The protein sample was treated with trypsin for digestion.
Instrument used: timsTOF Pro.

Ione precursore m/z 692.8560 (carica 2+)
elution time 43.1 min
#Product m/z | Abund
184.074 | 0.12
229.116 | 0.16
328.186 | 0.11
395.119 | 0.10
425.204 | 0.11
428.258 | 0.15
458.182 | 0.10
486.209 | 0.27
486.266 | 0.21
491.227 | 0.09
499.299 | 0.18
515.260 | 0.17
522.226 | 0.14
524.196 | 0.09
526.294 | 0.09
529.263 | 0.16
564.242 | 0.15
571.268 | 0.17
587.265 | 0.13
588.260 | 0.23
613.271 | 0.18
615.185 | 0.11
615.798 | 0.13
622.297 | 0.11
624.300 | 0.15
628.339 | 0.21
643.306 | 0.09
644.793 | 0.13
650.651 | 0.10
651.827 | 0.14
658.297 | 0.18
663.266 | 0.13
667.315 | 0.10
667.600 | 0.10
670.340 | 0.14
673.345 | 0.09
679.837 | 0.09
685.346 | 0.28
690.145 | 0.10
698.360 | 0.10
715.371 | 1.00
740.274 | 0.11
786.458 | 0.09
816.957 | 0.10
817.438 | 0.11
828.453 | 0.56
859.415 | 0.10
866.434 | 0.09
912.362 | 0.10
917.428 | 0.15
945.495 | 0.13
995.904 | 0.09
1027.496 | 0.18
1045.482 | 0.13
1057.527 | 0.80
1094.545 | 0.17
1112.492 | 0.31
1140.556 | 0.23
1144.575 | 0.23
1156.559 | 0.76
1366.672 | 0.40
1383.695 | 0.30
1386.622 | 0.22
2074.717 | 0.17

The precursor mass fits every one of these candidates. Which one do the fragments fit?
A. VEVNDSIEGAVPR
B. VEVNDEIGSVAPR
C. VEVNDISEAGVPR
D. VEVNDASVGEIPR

Option C. Totals of matched b and y ions: 7 for A, 5 for B, 10 for C and 5 for D.

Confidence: confident
Peak labels:
y4	428.258
y5	499.299
y6	628.339
y7	715.371
y8	828.453
y10	1057.527
y10++	529.263
b2	229.116
b3	328.186
b6	670.340
b4-NH3	425.204